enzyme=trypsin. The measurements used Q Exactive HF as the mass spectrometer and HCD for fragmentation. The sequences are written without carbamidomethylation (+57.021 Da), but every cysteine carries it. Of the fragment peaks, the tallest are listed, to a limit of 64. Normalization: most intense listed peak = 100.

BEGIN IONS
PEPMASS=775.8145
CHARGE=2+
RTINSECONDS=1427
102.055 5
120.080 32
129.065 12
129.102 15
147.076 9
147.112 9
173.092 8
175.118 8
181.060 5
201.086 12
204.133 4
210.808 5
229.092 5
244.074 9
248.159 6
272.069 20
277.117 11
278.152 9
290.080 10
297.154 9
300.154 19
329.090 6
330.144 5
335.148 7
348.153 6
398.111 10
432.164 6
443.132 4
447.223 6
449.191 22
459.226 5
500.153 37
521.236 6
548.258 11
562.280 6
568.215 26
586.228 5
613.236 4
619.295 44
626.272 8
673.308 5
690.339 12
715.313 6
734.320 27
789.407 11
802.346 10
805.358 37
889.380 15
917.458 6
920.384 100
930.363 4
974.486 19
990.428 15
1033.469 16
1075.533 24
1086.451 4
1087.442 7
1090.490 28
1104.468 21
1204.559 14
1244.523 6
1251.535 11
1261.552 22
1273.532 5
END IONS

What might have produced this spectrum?
ECGNGIDADAVNCR 99%

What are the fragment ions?
a1 = 102.055, y1 = 175.118, GNG internal = 229.092, b2-H2O = 272.069, b2 = 290.080, IDA internal = 300.154, b3-H2O = 329.090, y2 = 335.148, y3-NH3 = 432.164, b4-H2O = 443.132, y3 = 449.191, b5-H2O = 500.153, y4 = 548.258, b6-H2O = 613.236, y5 = 619.295, y6 = 734.320, y7 = 805.358, y8 = 920.384, y9 = 1033.469, y10 = 1090.490, y12-NH3 = 1244.523, y12 = 1261.552

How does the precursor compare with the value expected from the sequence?
Calculation gives m/z 775.8197, hence an error of -6.8 ppm.

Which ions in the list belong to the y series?
y1, y2, y3, y4, y5, y6, y7, y8, y9, y10 and y12.

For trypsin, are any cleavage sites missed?
Count: 0.

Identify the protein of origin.
Uncharacterized protein LOC116307697 (LOC116307697, A0A6P8J2R6, Actinia tenebrosa), residues 53 to 66.